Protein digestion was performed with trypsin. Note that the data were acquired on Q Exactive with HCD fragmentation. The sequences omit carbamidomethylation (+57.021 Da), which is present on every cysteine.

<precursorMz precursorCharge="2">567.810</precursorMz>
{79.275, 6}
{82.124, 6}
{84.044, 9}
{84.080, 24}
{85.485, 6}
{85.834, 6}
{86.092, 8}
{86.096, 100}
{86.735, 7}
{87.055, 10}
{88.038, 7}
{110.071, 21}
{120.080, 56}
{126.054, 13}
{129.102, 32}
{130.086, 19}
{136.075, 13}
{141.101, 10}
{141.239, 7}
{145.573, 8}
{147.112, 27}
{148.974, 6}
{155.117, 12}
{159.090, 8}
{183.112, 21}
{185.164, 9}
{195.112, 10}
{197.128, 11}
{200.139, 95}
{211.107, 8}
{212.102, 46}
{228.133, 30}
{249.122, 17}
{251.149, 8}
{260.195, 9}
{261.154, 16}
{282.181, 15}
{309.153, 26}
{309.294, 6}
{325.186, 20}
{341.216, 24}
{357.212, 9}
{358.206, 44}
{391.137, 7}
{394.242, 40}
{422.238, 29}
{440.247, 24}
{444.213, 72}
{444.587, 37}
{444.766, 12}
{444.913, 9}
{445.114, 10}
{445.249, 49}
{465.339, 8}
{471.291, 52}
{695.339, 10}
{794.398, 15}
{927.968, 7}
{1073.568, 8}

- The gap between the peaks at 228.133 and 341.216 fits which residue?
  The interval measures 113.083 and matches leucine or isoleucine (L/I), residue mass 113.084.

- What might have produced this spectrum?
  1) NLLVSYSPNK (prob. 0.99)

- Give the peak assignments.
  86.10 imm L/I; 200.14 a2; 358.21 y3; 129.10 y1-H2O; 228.13 b2; 147.11 y1; 341.22 b3; 84.08 imm K-NH3; 130.09 y1-NH3; 261.15 y2; 794.40 y7; 136.08 imm Y; 87.06 a1; 211.11 b2-NH3

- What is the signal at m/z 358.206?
  m/z: 358.206 | Ion: y3 | Description: the last 3 residues (PNK), charge 1+

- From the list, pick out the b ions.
  b2 and b3.

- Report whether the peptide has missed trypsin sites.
  The peptide contains none.